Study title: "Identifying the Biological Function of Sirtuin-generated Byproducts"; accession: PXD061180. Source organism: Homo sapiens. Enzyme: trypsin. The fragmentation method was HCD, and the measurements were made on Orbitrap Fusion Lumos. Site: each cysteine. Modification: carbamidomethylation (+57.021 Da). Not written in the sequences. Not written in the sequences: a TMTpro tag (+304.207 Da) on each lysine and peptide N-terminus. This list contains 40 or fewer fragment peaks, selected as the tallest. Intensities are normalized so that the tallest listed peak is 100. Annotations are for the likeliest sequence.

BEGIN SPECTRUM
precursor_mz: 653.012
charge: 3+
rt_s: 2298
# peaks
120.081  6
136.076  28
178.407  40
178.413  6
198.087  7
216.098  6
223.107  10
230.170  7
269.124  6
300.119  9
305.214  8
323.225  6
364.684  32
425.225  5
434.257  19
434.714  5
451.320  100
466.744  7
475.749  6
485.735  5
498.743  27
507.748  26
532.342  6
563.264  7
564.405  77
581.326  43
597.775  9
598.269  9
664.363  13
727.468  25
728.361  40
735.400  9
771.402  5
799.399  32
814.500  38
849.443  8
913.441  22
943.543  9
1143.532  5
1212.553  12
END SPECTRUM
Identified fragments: 120.081 immonium F, 136.076 immonium Y, 198.087 int. NT-H2O, 216.098 int. NT, 305.214 cleaved tag, 434.257 b1, 451.320 y1, 564.405 y2, 581.326 b2, 664.363 b3-CH4SO, 727.468 y3, 728.361 b3, 735.400 b4-CH4SO, 771.402 a4, 799.399 b4, 814.500 y4, 849.443 b5-CH4SO, 913.441 b5, 943.543 y5, 1143.532 b7, 1212.553 b8-H2O
Call: EFM[Oxidation]ANTESYLK - firm, 99%
PTMs: oxidation on M3; Chemical formula: C75[13C]14H139N15[15N]4O27S; Calculated mass: 1956.0160 Da; Intensity explained: 69%; Species: Homo sapiens; Measured neutral mass: 1956.014 Da